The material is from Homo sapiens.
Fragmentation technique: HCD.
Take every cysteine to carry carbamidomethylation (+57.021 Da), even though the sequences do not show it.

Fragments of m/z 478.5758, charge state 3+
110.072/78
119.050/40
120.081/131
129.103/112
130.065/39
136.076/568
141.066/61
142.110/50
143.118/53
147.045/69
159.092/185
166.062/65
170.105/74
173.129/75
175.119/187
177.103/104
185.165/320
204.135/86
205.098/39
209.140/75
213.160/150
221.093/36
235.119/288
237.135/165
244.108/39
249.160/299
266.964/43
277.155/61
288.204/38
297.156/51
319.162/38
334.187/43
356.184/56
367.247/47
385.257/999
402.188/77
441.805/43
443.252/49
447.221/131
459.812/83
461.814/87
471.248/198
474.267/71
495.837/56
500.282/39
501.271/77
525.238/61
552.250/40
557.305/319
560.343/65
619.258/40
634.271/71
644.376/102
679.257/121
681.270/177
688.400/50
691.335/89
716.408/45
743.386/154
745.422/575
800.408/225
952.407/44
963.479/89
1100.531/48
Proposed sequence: PHVHYGWGDPIR - very strong
Elemental formula: C67H92N20O16 | Error: +3.9 ppm | Protein's organism: Homo sapiens | Observed mass: 1432.706 Da | Residues the ladder does not order: P1-H2
Assigned peaks:
175.119  y1
288.204  y2
385.257  y3
500.282  y4
557.305  y5
743.386  y6
800.408  y7
963.479  y8
1100.531  y9
235.119  b2
334.187  b3
471.248  b4
691.335  b6
525.238  b9^2
367.247  y3-H2O
443.252  a4
209.140  int. HV-CO
221.093  int. YG
237.135  int. HV
244.108  int. GW
110.072  immonium H
136.076  immonium Y
159.092  immonium W